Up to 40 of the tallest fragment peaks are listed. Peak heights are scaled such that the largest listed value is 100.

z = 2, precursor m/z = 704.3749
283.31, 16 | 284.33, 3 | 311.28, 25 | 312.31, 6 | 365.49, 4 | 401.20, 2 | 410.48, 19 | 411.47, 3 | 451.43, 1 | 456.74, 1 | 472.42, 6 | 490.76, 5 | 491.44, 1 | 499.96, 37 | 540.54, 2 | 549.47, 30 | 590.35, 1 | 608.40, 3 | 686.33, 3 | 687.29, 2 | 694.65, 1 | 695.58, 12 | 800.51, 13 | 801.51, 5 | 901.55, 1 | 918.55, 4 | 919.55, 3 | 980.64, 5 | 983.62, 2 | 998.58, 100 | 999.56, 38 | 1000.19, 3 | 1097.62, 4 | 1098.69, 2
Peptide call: FYVPTPNVW(+15.99)LR
Confidence in the match: medium
Fragment annotation: a2 (283.31), b2 (311.28), b3 (410.48), b3 iso1 (411.47), y3-H2O (472.42), y8^2 (499.96), y9-H2O^2 (540.54), y9^2 (549.47), b5-H2O (590.35), b5 (608.40), parent-H2O^2 (695.58), y6 (800.51), b8 (918.55), b8 iso1 (919.55), y8-H2O (980.64), y8 (998.58), y8 iso1 (999.56), y9 (1097.62), y9 iso1 (1098.69)

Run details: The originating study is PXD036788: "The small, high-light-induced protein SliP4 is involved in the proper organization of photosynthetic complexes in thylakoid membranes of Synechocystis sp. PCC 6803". Sample origin: Synechocystis sp. PCC 6803. Digestion was done with trypsin. Measured on LTQ Orbitrap Velos. Fragment tolerance: 0.5 m/z.